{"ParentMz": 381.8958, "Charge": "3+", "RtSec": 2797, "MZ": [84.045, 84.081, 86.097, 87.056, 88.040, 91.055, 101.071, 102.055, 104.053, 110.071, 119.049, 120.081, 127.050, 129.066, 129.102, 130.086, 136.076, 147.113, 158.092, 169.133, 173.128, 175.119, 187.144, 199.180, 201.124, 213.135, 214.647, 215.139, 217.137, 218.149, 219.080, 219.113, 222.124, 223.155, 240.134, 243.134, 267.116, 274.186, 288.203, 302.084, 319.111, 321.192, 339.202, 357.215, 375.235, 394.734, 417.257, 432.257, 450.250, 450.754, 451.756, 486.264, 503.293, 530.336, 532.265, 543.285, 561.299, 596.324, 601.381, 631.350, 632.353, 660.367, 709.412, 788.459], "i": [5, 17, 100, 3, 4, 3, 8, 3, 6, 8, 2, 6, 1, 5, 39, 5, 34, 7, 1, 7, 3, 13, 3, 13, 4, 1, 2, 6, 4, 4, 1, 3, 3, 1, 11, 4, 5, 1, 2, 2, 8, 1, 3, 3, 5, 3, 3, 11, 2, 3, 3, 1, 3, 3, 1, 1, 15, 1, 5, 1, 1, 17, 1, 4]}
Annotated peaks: 84.045 immonium E-H2O, 84.081 immonium K-NH3, 86.097 immonium L/I, 102.055 immonium E, 158.092 y1-NH3, 173.128 TV-CO internal, 175.119 y1, 199.180 a2, 201.124 TV internal, 215.139 LE-CO internal, 243.134 LE internal, 274.186 y2, 339.202 EKV-H2O internal, 357.215 EKV internal, 375.235 y3, 394.734 y7^2, 432.257 y4, 450.250 y8-H2O^2, 450.754 y8-H2O^2 isotope, 543.285 y5-H2O, 561.299 y5, 660.367 y6, 788.459 y7
ID: LLEKVEGTVR
Confidence: 0.99
Formula: C50H90N14O16; Calculated monoisotopic mass: 1142.6659 Da; Error: -0.3 ppm; Order taken from the database: L1-E3

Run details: The analysed material came from Homo sapiens. Experimental condition: material: cultured cells; fraction: HILIC fraction 12. Cleavage enzyme: trypsin. MS/MS fragmentation: HCD.